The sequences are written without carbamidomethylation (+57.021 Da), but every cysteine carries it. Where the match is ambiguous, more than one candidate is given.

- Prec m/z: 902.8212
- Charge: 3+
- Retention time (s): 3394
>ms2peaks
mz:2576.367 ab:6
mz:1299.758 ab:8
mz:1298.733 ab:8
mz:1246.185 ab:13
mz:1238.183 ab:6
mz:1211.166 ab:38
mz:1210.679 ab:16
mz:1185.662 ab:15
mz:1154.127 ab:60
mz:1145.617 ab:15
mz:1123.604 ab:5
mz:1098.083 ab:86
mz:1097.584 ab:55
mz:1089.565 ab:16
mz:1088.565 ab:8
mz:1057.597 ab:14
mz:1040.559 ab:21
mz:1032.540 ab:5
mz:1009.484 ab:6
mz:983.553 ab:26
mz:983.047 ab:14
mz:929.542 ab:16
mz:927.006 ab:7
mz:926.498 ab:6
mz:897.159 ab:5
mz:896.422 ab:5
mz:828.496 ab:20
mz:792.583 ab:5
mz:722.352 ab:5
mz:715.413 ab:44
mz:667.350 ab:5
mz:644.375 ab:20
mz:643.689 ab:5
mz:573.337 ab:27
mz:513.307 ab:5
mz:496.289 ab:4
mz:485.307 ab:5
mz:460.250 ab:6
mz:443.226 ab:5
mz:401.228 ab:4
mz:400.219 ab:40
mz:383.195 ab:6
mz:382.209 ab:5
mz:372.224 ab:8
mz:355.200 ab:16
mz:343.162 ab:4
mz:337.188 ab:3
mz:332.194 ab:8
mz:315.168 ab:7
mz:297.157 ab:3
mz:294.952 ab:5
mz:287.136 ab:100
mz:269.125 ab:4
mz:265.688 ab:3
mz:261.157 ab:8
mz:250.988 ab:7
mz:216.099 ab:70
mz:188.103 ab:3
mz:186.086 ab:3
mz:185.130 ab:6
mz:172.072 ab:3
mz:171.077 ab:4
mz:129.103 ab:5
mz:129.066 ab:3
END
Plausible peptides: {"TNALLNDIESSHLLQQTIAALQANK": "99%"}
Modified residues: none | Monoisotopic mass: 2705.4348 Da | Error: +2.6 ppm | Matched intensity: 82% | Bonds covered: 18 of 24 | Protein match: Rho GTPase-activating protein 29 (ARHGAP29, Q52LW3) | Position in protein: 264-288 | Organism: Homo sapiens | Precursor neutral mass: 2705.442 Da | Stretches of unproven order: T1-N2, E9-L13, N24-K25
Peak labels:
- 261.157: y2
- 332.194: y3
- 460.250: y4
- 573.337: y5
- 644.375: y6
- 715.413: y7
- 828.496: y8
- 929.542: y9
- 1057.597: y10
- 1185.662: y11
- 1298.733: y12
- 926.498: y17 2+
- 983.047: y18 2+
- 1040.559: y19 2+
- 1097.584: y20 2+
- 1154.127: y21 2+
- 1210.679: y22 2+
- 1246.185: y23 2+
- 216.099: b2
- 287.136: b3
- 400.219: b4
- 513.307: b5
- 129.103: y1-H2O
- 315.168: y3-NH3
- 443.226: y4-NH3
- 1088.565: y20-H2O 2+
- 1145.617: y21-NH3 2+
- 269.125: b3-H2O
- 382.209: b4-H2O
- 383.195: b4-NH3
- 188.103: a2
- 372.224: a4
- 485.307: a5
- 185.130: internal AL
- 186.086: internal NA
- 343.162: internal LND
- 927.006: y17 2+ M+1
- 983.553: y18 2+ M+1
- 1098.083: y20 2+ M+1

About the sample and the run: The sample derives from Homo sapiens. Fragmented by HCD.